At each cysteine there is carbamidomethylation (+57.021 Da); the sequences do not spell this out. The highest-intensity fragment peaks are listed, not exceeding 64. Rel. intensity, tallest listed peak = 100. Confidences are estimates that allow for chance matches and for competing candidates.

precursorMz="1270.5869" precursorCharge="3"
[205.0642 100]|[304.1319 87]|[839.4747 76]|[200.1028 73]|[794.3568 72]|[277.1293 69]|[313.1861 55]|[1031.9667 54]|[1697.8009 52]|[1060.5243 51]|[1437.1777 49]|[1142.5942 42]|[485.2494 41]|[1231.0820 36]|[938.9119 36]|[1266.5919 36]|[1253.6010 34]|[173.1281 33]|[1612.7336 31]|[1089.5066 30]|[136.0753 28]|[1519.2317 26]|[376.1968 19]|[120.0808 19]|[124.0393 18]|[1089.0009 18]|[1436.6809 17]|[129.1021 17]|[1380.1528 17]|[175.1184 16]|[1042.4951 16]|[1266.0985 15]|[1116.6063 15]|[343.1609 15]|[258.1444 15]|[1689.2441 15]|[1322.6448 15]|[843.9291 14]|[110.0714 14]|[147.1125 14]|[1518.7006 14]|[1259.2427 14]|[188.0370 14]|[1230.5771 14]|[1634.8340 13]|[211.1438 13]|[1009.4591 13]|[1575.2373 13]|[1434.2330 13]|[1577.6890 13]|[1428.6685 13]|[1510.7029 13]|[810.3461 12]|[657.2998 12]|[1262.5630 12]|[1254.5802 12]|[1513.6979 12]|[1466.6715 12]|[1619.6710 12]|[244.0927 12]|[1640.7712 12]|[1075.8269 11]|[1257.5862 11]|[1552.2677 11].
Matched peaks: [(175.1184, "y1 +R"), (485.2494, "y3 +YF"), (657.2998, "y5 +GD"), (794.3568, "y6 +H"), (1619.6710, "y14"), (810.3461, "y14^2"), (938.9119, "y17^2 +SGI"), (1031.9667, "y19^2 +SV"), (1230.5771, "y23^2"), (1266.0985, "y24^2 +A"), (1322.6448, "y25^2 +L"), (1436.6809, "y27^2 +NN"), (1575.2373, "y29^2 +NY"), (205.0642, "b2 +GM[+15.9949]"), (304.1319, "b3 +V"), (1257.5862, "y24-NH3^2"), (258.1444, "int(SGI)"), (110.0714, "Imm-H"), (120.0808, "Imm-F"), (136.0753, "Imm-Y"), (1231.0820, "y23^2 13C"), (1266.5919, "y24^2 13C"), (1437.1777, "y27^2 13C")]
Call: GM[+15.9949]VLDENYNNLANAVISVSGINHDVTSGDHGDYFR
Chance of being right: 0.90
Modifications: oxidation on M2
Explained intensity: 43%
From protein: Carboxypeptidase N catalytic chain (CPN1, P15169)
Position in protein: 344-378
Taxon: Homo sapiens
Residues whose order the peaks leave open: G1-M2, L4-E6, N7-Y8, N13-I16, S17-V18, S19-I21, N22-D29, G31-D32, Y33-F34

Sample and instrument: Sample origin: Homo sapiens. The peptides result from digestion with trypsin. The method of fragmentation was HCD.